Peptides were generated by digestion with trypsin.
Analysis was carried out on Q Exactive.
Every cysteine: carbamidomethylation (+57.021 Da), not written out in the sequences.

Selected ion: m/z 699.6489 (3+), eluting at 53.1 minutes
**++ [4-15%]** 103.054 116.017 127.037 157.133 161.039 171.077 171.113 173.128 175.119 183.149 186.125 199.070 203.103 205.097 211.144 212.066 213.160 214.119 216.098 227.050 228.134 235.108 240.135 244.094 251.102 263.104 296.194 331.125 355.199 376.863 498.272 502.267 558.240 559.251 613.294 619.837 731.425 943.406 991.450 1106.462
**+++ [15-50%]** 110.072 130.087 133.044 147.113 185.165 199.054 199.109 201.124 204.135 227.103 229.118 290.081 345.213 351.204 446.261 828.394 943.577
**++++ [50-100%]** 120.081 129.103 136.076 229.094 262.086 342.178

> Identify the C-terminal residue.
Lysine (K).

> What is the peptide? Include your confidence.
CEPEKFSIDYSQDFFGK
Confidence in the match: 0.99

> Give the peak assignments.
120.081 is imm. F, 129.103 is y1-H2O, 130.087 is y1-NH3, 133.044 is a1, 136.076 is imm. Y, 147.113 is y1, 186.125 is y2-H2O, 204.135 is y2, 262.086 is a2, 290.081 is b2, 331.125 is internal-SQD, 351.204 is y3, 355.199 is internal-PEK, 498.272 is y4, 502.267 is internal-PEKF, 613.294 is y5, 828.394 is y7, 991.450 is b8